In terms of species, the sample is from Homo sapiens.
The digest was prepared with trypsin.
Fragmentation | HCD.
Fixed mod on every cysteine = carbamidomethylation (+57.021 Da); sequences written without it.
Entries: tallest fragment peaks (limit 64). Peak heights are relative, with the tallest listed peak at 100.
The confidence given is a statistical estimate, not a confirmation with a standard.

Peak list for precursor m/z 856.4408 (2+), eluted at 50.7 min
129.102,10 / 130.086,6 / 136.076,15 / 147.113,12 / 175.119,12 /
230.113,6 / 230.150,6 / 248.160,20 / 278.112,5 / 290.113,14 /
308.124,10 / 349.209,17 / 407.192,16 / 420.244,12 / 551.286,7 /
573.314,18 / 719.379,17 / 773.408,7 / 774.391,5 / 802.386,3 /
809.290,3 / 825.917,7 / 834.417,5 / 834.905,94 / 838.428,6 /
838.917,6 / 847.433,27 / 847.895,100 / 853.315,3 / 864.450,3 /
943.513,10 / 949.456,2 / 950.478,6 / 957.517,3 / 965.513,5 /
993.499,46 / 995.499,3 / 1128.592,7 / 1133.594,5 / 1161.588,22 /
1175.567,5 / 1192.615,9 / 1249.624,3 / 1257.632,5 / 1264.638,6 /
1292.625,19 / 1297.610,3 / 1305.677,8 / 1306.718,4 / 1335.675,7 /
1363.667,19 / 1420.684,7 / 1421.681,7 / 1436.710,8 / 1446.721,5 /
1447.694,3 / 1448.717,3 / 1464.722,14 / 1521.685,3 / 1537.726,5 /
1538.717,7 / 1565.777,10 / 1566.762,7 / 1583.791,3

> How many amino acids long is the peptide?
It has 15 residues.

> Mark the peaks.
y(1) +K at 147.11; y(2) +T at 248.16; y(3) +T at 349.21; y(4) +A at 420.24; y(5) +M at 551.29; y(7) +PA at 719.38; y(9) +TE at 949.46; y(12) +ISR at 1305.68; b(2) +(carb)-TY at 308.12; b(3) +V at 407.19; b(7) at 864.45; b(8) +E at 993.50; b(10) +PA at 1161.59; b(11) +M at 1292.63; b(12) +A at 1363.67; b(13) +T at 1464.72; b(14) +T at 1565.78; y(1)-H2O at 129.10; y(1)-NH3 at 130.09; y(2)-H2O at 230.15; y(11)-NH3 at 1175.57; b(2)-H2O at 290.11; b(13)-NH3 at 1447.69; a(10) at 1133.59; a(11) at 1264.64; a(12) at 1335.68; a(13) at 1436.71; parent-H2O^2 at 847.43; Imm-Y at 136.08

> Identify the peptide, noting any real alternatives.
(carb)-TYVISRTEPAMATTK
Match confidence: high

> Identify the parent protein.
E3 ubiquitin-protein ligase RBBP6 (RBBP6, Q7Z6E9), residues 86 to 100.

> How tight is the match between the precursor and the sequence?
The theoretical value, m/z 856.4378, yields a relative error of +3.5 ppm.

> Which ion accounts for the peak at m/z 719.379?
Ion y(7) is the peak at m/z 719.379: the last 7 residues (PAMATTK), charge 1+.